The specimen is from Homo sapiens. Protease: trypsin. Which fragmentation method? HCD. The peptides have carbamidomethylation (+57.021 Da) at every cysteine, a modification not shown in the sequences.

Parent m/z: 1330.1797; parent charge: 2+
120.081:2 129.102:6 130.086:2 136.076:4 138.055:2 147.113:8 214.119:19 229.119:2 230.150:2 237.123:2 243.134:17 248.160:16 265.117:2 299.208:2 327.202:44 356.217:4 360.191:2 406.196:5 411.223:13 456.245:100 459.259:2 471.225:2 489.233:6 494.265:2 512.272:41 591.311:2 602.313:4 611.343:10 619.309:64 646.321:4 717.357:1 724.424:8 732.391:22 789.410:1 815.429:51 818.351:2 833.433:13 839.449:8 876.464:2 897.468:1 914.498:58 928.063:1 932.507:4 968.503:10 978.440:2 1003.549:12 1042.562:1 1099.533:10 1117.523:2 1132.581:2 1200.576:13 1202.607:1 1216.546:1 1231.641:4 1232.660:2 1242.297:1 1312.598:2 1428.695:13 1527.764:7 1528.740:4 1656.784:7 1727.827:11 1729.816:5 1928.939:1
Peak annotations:
* 147.113 = y1 +K
* 248.160 = y2 +T
* 411.223 = y3 +Y
* 512.272 = y4 +T
* 611.343 = y5 +V
* 724.424 = y6 +L
* 839.449 = y7 +D
* 968.503 = y8 +E
* 1099.533 = y9 +M
* 1200.576 = y10 +T
* 1428.695 = y12 +VE
* 1527.764 = y13 +V
* 1656.784 = y14 +E
* 1727.827 = y15 +A
* 214.119 = b2 +[Carbamyl]-GI
* 327.202 = b3 +L
* 456.245 = b4 +E
* 619.309 = b5 +Y
* 732.391 = b6 +L
* 833.433 = b7 +T
* 932.507 = b8 +V
* 1003.549 = b9 +A
* 1132.581 = b10 +E
* 1231.641 = b11 +V
* 129.102 = y1-H2O
* 130.086 = y1-NH3
* 230.150 = y2-H2O
* 494.265 = y4-H2O
* 1312.598 = y11-NH3
* 815.429 = b7-H2O
* 914.498 = b8-H2O
* 299.208 = a3
* 591.311 = a5
* 229.119 = internal EV
* 237.123 = internal TY-CO
* 243.134 = internal LE
* 265.117 = internal TY
* 356.217 = internal ILE
* 406.196 = internal LEY
* 136.076 = imm. Y
Sequences that fit:
1. [Carbamyl]-GILEYLTVAEVVETMEDLVTYTK, firm
Formula: C119H191N25O41S; Monoisotopic mass: 2658.3350 Da; Protein match: Vinculin (VCL, P18206); Location: 140-162; Organism: Homo sapiens; Residues the ladder does not order: G1-I2, V12-E13